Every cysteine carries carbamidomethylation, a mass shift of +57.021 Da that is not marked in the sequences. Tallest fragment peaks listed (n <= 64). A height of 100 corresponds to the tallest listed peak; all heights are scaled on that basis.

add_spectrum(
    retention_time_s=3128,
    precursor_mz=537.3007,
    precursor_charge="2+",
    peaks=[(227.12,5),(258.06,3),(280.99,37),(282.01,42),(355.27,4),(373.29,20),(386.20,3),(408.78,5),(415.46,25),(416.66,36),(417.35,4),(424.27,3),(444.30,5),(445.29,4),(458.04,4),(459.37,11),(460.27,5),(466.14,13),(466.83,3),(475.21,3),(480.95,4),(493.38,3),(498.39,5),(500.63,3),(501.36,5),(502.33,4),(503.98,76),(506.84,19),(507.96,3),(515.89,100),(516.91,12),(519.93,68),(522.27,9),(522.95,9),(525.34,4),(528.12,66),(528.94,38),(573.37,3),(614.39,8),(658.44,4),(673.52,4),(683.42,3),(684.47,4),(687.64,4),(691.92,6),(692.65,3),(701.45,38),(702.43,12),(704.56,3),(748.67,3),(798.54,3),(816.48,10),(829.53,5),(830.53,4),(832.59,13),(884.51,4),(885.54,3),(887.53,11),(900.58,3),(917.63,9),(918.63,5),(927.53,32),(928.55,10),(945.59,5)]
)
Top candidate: [+43.0058]-ITSRLSPEK
Reliability: 0.80
Precursor neutral mass: 1072.587 Da
Peak annotations: 355.27 is y3-H2O, 373.29 is y3, 408.78 is y7++, 459.37 is y8++, 501.36 is b4, 528.12 is precursor-H2O++, 573.37 is y5, 614.39 is b5, 683.42 is b6-H2O, 684.47 is b6-NH3, 701.45 is b6, 702.43 is b6 isotope, 816.48 is y7, 900.58 is y8-NH3, 917.63 is y8, 918.63 is y8 isotope, 927.53 is b8, 928.55 is b8 isotope

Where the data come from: The sample was prepared from Bacillus subtilis subsp. subtilis str. 168. Experimental condition: strain: 168 trp+; material: cells; extract: Lys-C digest; method: LTQ Orbitrap Elite, CID. The fragments were produced by CID. The fragment scans are low resolution (about ±0.5 m/z).